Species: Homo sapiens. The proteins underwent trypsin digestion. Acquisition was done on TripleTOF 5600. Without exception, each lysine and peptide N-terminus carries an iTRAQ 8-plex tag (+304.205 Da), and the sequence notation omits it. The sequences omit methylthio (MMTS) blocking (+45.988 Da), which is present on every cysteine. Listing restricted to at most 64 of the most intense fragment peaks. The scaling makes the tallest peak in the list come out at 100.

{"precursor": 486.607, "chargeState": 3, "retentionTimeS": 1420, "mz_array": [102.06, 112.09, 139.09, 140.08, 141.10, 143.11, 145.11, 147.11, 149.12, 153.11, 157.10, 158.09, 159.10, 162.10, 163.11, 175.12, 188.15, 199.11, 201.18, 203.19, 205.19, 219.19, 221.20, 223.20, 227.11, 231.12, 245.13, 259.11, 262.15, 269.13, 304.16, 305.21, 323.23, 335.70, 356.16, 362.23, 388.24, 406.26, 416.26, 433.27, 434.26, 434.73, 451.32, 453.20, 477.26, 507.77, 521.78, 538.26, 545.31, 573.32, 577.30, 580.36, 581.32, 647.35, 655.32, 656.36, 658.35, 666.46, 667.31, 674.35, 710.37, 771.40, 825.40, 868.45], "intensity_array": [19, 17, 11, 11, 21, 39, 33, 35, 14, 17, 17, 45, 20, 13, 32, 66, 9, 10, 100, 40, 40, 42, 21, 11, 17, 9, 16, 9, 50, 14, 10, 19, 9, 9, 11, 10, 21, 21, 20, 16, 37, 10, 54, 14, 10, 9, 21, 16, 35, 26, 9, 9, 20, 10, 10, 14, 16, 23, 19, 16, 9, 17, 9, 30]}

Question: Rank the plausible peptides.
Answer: ERPPEEVAAR
Conf.: confident, 99%

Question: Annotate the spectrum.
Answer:
y1	175.12
y4	416.26
y5	545.31
y6	674.35
y7	771.40
y8	868.45
y8++	434.73
b1	434.26
b6++	521.78
y1-NH3	158.09
b2-NH3	573.32
b3-NH3++	335.70
a1	406.26
int(PPEE)	453.20
immonium E	102.06
immonium R-NH3	112.09

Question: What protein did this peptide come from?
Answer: MICOS complex subunit MIC60 (IMMT, Q16891), residues 196 to 205.

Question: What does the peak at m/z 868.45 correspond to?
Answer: m/z 868.45 represents y8, namely the last 8 residues (PPEEVAAR), charge 1+.